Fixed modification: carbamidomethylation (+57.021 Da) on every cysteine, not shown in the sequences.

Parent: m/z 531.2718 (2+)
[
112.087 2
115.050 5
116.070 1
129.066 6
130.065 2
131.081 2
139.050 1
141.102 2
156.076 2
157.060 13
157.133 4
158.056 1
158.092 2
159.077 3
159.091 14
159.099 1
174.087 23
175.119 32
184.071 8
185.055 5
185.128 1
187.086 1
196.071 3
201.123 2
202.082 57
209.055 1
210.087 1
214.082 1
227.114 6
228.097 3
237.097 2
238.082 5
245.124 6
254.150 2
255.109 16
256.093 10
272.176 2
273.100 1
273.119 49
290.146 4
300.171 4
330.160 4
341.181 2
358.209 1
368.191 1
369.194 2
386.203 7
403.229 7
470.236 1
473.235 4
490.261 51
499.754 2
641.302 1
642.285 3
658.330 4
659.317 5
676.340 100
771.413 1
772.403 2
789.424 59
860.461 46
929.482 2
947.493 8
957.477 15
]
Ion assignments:
  175.119 y1 +R
  290.146 y2 +D
  403.229 y3 +L
  490.261 y4 +S
  676.340 y5 +W
  789.424 y6 +L
  860.461 y7 +A
  947.493 y8 +S
  202.082 b2 +NS
  273.119 b3 +A
  386.203 b4 +L
  659.317 b6 +WS
  772.403 b7 +L
  158.092 y1-17
  473.235 y4-17
  658.330 y5-18
  330.160 y5-17^2
  771.413 y6-18
  929.482 y8-18
  184.071 b2-18
  185.055 b2-17
  255.109 b3-18
  256.093 b3-17
  368.191 b4-18
  641.302 b6-18
  642.285 b6-17
  174.087 a2
  245.124 a3
  358.209 a4
  131.081 internal-SA-28
  157.133 internal-AL-28
  159.077 internal-SA
  185.128 internal-AL
  201.123 internal-SL
  272.176 internal-LW-28
  300.171 internal-LW
  112.087 immonium R-17
  159.091 immonium W
Call: NSALWSLDR [almost certain]
PTMs: none
Formula: C46H72N14O15
Monoisotopic mass: 1060.5302 Da
Order not shown by the fragments: none

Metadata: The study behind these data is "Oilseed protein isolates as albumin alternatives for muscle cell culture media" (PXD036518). The study tests bulk oilseed protein isolates from rapeseed, cottonseed and soybean as cheap replacements for recombinant albumin in serum-free media for bovine muscle stem cells. The isolates were characterized by shotgun proteomics to relate their protein composition to their function in culture. Sample details: organism: Brassica napus; material: rapeseed protein isolate; extract: alkaline extraction, acid precipitation, soluble at pH 7.2, ultrafiltration 3 kDa. Cleavage enzyme: trypsin. How were the spectra acquired? On Orbitrap Exploris 480, using HCD.